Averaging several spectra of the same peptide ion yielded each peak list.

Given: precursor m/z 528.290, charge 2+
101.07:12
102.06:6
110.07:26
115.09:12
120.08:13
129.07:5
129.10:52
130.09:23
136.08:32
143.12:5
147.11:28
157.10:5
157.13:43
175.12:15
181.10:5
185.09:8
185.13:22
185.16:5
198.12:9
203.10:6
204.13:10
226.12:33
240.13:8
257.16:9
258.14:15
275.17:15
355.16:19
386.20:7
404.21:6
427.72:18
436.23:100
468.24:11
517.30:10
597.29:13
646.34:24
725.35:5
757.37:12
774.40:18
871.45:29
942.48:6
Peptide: LAPQELEQK (near certain)
Modified residues: none; Formula: C46H78N12O16; Theoretical neutral mass: 1054.5659 Da; Explained intensity: 78%; Cleavages seen: 8 of 8; From protein: Probable ATP-binding protein YheS (yheS, P63389); Protein positions: 401-409; Species: Escherichia coli
Assigned peaks:
  101.07 imm(Q)
  102.06 imm(E)
  129.10 y1-H2O
  130.09 y1-NH3
  147.11 y1
  157.13 a2
  185.13 b2
  198.12 PQ-CO internal
  226.12 PQ internal
  257.16 y2-H2O
  258.14 y2-NH3
  275.17 y2
  355.16 PQE internal
  386.20 y3-H2O
  404.21 y3
  427.72 y7-NH3²⁺
  436.23 y7²⁺
  468.24 PQEL internal
  517.30 y4
  597.29 PQELE internal
  646.34 y5
  725.35 PQELEQ internal
  757.37 y6-NH3
  774.40 y6
  871.45 y7
  942.48 y8

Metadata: The sample derives from Escherichia coli. Peptides were fragmented with HCD.